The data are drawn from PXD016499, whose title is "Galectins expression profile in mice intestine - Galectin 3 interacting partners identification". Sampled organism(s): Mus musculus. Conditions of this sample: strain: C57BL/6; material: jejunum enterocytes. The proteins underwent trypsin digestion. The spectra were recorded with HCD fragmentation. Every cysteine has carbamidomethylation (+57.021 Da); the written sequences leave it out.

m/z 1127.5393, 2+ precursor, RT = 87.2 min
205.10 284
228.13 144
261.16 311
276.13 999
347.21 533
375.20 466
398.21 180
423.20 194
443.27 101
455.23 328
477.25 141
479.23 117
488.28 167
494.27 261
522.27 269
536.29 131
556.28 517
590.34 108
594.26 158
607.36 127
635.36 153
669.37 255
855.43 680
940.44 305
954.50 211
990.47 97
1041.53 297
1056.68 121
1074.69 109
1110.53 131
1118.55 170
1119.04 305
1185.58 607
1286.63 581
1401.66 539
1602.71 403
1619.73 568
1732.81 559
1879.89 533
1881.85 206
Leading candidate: FGAVFLW(+31.99)DTGSSVGEITGHNK
Est. probability: 0.90
Modified residues: dioxidation on W7
Chemical formula: C101H148N26O33
Calculated monoisotopic mass: 2253.0702 Da
Bond coverage: 16 of 20
Taxon: Mus musculus
Order taken from the database: F1-G2, G10-S11, G14-E15, N20-K21
Assigned peaks:
276.13  b3
855.43  y8
1185.58  y12
1286.63  y13
1619.73  y15
1732.81  y16
1401.66  y14
1879.89  y17
347.21  a4
556.28  y5
375.20  b4
1602.71  y15-NH3
455.23  y4
261.16  y2
940.44  y17^2
1041.53  y10
205.10  b2
522.27  b5
494.27  a5
669.37  y6
954.50  y9
398.21  y3
594.26  int FLW(+31.99)D
635.36  b6
228.13  int GAV
607.36  a6
479.23  int FLW(+31.99)